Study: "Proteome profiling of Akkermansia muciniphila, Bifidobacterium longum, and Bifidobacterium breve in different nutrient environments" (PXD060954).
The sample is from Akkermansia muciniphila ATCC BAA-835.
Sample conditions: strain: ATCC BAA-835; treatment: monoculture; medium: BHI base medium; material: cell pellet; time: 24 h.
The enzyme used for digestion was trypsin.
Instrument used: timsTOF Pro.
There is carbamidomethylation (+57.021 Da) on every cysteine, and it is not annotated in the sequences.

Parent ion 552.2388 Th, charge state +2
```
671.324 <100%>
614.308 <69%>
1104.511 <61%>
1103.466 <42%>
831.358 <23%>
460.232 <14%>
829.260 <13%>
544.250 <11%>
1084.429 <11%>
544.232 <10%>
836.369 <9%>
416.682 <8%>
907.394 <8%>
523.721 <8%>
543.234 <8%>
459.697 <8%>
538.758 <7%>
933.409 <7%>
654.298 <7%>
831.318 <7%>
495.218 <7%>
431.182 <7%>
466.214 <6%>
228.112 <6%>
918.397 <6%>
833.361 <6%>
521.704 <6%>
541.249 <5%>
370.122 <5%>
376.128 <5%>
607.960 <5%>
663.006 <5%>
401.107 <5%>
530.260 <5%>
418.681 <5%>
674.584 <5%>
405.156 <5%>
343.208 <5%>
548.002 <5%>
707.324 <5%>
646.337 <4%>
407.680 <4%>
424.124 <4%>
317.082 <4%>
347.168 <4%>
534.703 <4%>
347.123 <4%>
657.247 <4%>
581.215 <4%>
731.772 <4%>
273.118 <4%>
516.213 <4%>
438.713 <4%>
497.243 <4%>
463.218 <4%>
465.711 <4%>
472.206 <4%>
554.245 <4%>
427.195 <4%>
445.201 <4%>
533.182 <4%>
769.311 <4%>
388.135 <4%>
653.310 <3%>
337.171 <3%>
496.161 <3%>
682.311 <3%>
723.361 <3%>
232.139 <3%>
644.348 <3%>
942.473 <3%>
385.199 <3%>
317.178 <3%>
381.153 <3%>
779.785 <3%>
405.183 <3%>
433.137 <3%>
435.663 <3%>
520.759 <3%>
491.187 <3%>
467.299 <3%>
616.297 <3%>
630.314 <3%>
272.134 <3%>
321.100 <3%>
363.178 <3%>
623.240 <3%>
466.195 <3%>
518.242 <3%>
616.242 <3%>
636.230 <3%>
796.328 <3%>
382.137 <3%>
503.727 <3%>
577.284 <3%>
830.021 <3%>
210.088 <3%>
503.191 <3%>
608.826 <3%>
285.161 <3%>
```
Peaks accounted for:
y2: 232.139
y3: 363.178
y4: 460.232
y6: 614.308
y7: 671.324
y8: 831.358
y9: 918.397
y9^2: 459.697
y10^2: 495.218
y11^2: 523.721
b4: 273.118
y7-17: 654.298
precursor-18^2: 543.234
precursor: 1103.466
int. GASC: 376.128
Best match: GGASCGPGPMGR
Probability: 99%
Alternative assignments: -
PTMs: only the fixed ones | Chemical formula: C42H70N16O15S2 | Calculated monoisotopic mass: 1102.4648 Da | Precursor mass error: -1.6 ppm | Intensity explained: 41% | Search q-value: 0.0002 | Order taken from the database: P7-G8, G11-R12